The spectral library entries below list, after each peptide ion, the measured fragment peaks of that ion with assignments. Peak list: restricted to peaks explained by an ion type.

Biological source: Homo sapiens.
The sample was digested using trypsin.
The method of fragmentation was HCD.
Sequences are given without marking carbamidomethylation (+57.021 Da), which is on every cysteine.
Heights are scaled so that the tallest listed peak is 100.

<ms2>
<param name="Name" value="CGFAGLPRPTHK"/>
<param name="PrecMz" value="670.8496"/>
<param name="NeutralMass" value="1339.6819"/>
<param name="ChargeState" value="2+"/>
<mz_values>110.071 120.081 129.102 130.086 133.043 147.112 190.064 218.059 284.168 337.132 365.126 482.269 562.317 597.799 661.836 662.333 717.415 735.423 905.531 976.567 1123.623 1180.656 1194.567</mz_values>
<intensity_values>31 38 77 32 19 43 8 64 5 20 100 7 15 10 16 19 6 95 69 56 12 6 16</intensity_values>
<annotation>"H immonium" "F immonium" "y1-H2O" "y1-NH3" "a1" "y1" "a2" "b2" "y2" "a3" "b3" "y4" "y10^2" "b11^2" "prec-H2O^2" "prec-NH3^2" "y6-H2O" "y6" "y8" "y9" "y10" "y11" "b11"</annotation>
</ms2>
Estimated probability: 99%

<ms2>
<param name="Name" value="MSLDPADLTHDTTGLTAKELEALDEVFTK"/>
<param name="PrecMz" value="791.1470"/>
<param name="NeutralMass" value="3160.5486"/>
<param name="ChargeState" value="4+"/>
<mz_values>102.055 104.053 110.071 120.081 129.102 147.113 169.097 173.128 183.112 191.085 200.139 201.069 201.123 213.086 215.139 219.079 229.118 248.160 284.123 314.153 316.150 332.163 395.228 399.150 447.190 494.297 623.338 711.378 738.363 851.447 905.794 922.487 944.134 981.830 1010.844 1047.512 1051.532 1109.564 1164.608 1276.627 1293.643</mz_values>
<intensity_values>9 100 9 47 50 21 8 24 8 65 16 17 27 4 8 65 18 20 17 33 30 7 20 11 31 12 14 8 11 4 45 18 12 7 7 4 16 12 11 4 11</intensity_values>
<annotation>"E immonium" "M immonium" "H immonium" "F immonium" "y1-H2O" "y1" "PA internal" "SL-CO internal" "SL-H2O internal" "a2" "AK internal" "b2-H2O" "SL internal" "DP internal" "LT internal" "b2" "LD internal" "y2" "DPA internal" "b3-H2O" "SLD internal" "b3" "y3" "DPAD internal" "b4" "y4" "y5" "y12^2" "y6" "y7" "y25^3" "y8" "y26^3" "y27^3" "y28^3" "b20-NH3^2" "y9" "y20^2" "y10" "y11-NH3" "y11"</annotation>
</ms2>
Estimated probability: 99%

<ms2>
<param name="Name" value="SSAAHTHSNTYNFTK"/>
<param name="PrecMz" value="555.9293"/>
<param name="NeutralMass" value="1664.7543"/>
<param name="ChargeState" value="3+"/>
<mz_values>110.071 120.081 129.103 130.086 136.076 147.076 147.113 157.061 175.071 202.083 228.098 230.113 239.114 246.108 248.161 280.142 289.153 317.146 454.207 492.247 509.275 672.339 675.310 746.354 773.380 887.424 974.458 1111.524</mz_values>
<intensity_values>11 14 39 21 9 100 39 44 82 8 83 8 19 19 18 13 10 11 16 10 20 20 12 23 51 37 54 24</intensity_values>
<annotation>"H immonium" "F immonium" "y1-H2O" "y1-NH3" "Y immonium" "a2" "y1" "b2-H2O" "b2" "SN internal" "b3-H2O" "SAA internal" "HT internal" "b3" "y2" "AAH internal" "a4" "b4" "b5" "y4-NH3" "y4" "y5" "y11^2" "y13^2" "y6" "y7" "y8" "y9"</annotation>
</ms2>
Estimated probability: 90%